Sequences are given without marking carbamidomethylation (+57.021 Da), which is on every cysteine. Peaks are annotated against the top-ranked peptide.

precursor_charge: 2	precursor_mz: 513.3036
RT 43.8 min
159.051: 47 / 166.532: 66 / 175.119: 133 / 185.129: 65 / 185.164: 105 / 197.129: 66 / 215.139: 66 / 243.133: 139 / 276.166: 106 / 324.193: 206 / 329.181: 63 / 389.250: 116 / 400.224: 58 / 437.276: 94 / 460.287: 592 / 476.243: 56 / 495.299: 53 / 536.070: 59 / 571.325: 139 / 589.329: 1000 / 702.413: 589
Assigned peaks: 175.119 (y1), 276.166 (y2), 389.250 (y3), 460.287 (y4), 589.329 (y5), 702.413 (y6), 324.193 (b3), 437.276 (b4), 571.325 (y5-H2O), 197.129 (a2), 185.129 (int(AL)), 215.139 (int(LT)), 243.133 (int(IE))
Top hit: [Gln->pyro-Glu]-QLVIEALTR
Estimated confidence: 99%
PTMs: cyclisation to pyroglutamate on the N-terminus; Calculated monoisotopic mass: 1024.5917 Da; Error: +0.9 ppm; Matched intensity: 87%

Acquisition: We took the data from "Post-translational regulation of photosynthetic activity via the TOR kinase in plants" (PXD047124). The sample comes from Nicotiana benthamiana. Sample details: material: leaf; treatment: biotin labelling; extract: streptavidin enrichment of biotinylated proteins. Proteins were subjected to digestion with trypsin. Peptides were fragmented with HCD and the spectra were recorded on Q Exactive.